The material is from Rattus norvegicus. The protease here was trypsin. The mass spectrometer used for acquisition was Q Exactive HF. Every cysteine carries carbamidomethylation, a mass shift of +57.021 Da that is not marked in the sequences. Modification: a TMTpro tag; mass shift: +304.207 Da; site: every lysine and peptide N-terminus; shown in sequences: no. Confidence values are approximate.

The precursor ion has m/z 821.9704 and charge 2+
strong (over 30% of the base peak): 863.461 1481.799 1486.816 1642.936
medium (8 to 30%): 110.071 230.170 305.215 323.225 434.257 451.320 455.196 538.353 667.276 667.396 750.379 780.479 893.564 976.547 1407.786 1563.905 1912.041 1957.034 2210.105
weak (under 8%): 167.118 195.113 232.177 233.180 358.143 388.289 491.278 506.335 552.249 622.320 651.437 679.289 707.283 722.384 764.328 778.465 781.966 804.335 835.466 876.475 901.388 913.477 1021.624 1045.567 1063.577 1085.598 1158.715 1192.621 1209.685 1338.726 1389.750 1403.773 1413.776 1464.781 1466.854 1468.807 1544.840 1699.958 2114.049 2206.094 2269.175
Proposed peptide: EGMQLISEK [99%]
PTMs: only the fixed ones | Molecular formula: C59[13C]14H125N13[15N]4O22S | Error: +0.3 ppm | Bonds covered: 8 of 8 | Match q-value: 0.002 | Source protein: Spectrin beta chain (Sptbn1, A6JQC5) | Residues: 1336-1344 | Organism: Rattus norvegicus | Order not shown by the fragments: none
Peak annotations: 305.215: intact tag, 434.257: b1, 451.320: y1, 491.278: b2, 622.320: b3, 667.396: y3, 722.384: a4, 750.379: b4, 780.479: y4, 835.466: a5, 863.461: b5, 893.564: y5, 976.547: b6, 1021.624: y6, 1045.567: b7-H2O, 1063.577: b7, 1192.621: b8, 1209.685: y8, 1642.936: parent